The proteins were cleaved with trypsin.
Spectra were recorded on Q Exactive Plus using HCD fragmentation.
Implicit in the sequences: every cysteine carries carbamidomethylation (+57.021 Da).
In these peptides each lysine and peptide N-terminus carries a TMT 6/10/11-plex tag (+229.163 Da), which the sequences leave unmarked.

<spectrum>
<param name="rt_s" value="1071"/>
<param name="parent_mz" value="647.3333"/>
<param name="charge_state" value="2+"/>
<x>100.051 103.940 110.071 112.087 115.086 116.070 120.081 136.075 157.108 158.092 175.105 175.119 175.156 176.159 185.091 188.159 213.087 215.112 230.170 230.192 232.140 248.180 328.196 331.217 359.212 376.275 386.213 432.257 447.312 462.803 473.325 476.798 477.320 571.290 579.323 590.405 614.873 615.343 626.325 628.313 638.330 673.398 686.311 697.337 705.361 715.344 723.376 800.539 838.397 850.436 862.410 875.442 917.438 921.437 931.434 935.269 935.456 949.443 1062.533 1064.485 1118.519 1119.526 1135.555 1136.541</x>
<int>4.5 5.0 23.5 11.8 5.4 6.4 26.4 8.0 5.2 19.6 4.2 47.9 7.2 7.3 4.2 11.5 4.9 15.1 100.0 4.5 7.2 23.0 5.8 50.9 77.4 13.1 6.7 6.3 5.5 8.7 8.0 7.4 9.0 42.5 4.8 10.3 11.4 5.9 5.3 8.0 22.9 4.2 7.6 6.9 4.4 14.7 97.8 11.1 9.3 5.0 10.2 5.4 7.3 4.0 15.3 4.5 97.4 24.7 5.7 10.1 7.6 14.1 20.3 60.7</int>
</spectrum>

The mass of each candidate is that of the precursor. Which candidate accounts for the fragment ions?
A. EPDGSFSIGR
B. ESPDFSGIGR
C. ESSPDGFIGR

Best fit: A
Matched ions (b and y): 14 for A, 6 for B and 6 for C.

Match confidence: 99%
Peak annotations: R-NH3 immonium at 112.087, F immonium at 120.081, y1-H2O at 157.108, y1-NH3 at 158.092, y1 at 175.119, PD-CO internal at 185.091, PD internal at 213.087, y2-NH3 at 215.112, whole tag at 230.170, y2 at 232.140, y3-NH3 at 328.196, a1 at 331.217, b1 at 359.212, y4 at 432.257, b3 at 571.290, y5 at 579.323, b4 at 628.313, parent-H2O^2 at 638.330, b5-H2O at 697.337, y7-H2O at 705.361, b5 at 715.344, y7 at 723.376, y8 at 838.397, b6 at 862.410, y9-H2O at 917.438, b7-H2O at 931.434, y9 at 935.456, b7 at 949.443, b8 at 1062.533